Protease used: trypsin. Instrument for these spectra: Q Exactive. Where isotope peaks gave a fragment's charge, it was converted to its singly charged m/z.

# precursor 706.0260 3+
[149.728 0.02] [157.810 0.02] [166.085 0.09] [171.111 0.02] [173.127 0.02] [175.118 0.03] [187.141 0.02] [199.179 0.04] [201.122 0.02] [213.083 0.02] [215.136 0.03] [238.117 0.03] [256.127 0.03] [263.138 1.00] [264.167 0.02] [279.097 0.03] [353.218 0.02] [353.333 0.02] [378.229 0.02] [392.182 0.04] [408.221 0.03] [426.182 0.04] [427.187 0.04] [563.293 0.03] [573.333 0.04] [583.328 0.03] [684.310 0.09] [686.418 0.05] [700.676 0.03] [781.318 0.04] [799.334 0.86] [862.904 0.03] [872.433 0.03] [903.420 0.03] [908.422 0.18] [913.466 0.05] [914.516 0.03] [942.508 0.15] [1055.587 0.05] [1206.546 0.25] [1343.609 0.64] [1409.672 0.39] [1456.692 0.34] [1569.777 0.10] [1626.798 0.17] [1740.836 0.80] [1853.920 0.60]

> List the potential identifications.
RPWEDDPPNVHIIGNLPF (almost certain)

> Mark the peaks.
263.138 y2
799.334 b6
1740.836 b15
1343.609 b11
1853.920 b16
1456.692 b12
1206.546 b10
1626.798 b14
1569.777 b13
166.085 y1
684.310 b5
781.318 b6-H2O
408.221 PPNV internal
171.111 IG internal